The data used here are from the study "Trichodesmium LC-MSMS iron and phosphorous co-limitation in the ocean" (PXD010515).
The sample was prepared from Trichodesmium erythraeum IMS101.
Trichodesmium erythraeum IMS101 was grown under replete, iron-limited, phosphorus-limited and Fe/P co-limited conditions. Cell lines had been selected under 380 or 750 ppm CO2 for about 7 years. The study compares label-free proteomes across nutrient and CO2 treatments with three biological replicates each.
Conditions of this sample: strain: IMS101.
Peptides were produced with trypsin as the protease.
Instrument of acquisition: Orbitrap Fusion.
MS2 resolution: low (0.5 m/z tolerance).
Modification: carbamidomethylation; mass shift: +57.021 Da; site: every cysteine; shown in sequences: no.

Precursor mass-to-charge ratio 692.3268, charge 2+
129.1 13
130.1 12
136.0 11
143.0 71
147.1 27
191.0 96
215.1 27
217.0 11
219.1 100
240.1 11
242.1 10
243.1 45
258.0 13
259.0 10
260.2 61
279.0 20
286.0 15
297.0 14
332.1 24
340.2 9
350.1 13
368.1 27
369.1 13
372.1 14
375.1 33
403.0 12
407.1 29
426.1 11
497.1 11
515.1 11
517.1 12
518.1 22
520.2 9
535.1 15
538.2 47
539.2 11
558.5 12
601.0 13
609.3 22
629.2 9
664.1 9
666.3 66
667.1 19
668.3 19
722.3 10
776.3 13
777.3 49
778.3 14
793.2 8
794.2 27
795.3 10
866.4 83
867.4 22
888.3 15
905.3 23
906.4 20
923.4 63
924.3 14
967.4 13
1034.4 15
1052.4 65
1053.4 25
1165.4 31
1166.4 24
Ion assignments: 129.1 [y1-H2O], 136.0 [imm(Y)], 147.1 [y1], 191.0 [a2], 219.1 [b2], 242.1 [y2-H2O], 243.1 [y2-NH3], 260.2 [y2], 332.1 [b3], 375.1 [y3], 520.2 [y4-H2O], 538.2 [y4], 539.2 [y4 13C], 609.3 [y5], 666.3 [y6], 667.1 [y6 13C], 777.3 [y7-NH3], 778.3 [y7-NH3 13C], 794.2 [y7], 795.3 [y7 13C], 905.3 [y8-H2O], 923.4 [y8], 924.3 [y8 13C], 1034.4 [y9-H2O], 1052.4 [y9], 1053.4 [y9 13C], 1165.4 [y10], 1166.4 [y10 13C]
Peptide: SMLEEQGAYDIK (confidence 99%)
PTMs: none
Theoretical neutral mass: 1382.6388 Da
Precursor error: +0.2 ppm
Backbone bonds with an ion: 10 of 11
Protein match: Small ribosomal subunit protein bS6 (rpsF, Q10XV0)